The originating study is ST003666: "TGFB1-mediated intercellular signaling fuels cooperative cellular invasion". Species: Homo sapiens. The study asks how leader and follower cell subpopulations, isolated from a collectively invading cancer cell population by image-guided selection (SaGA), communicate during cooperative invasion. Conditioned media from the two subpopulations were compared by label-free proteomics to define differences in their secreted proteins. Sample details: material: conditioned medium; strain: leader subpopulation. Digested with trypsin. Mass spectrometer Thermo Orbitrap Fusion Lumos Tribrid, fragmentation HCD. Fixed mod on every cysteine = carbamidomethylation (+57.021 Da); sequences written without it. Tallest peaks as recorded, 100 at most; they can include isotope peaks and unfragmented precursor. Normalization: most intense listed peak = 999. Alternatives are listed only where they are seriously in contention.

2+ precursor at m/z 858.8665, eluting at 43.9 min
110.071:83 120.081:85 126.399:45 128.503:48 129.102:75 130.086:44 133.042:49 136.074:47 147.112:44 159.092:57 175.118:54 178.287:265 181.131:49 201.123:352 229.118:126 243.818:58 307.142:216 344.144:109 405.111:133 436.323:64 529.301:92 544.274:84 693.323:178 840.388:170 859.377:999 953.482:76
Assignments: y1 = 147.11; y2 = 307.14; y6 = 693.32; y7 = 840.39; y8 = 953.48; b2 = 229.12; b3 = 344.14; y1-H2O = 129.10; y1-NH3 = 130.09; a2 = 201.12; imm F = 120.08; imm C(cam) = 133.04
Rank 1: DIDECMLFGSEICK
Match confidence: secure
PTMs: only the fixed ones
Elemental formula: C71H113N17O26S3
Calculated monoisotopic mass: 1715.7205 Da
Precursor mass error: -1.2 ppm
Bond coverage: 7 of 13
Protein match: Latent-transforming growth factor beta-binding protein 3 (LTBP3, Q9NS15)
Residues: 993-1006
Protein's organism: Homo sapiens
Residues whose order the peaks leave open: D1-I2, E4-M6, G9-I12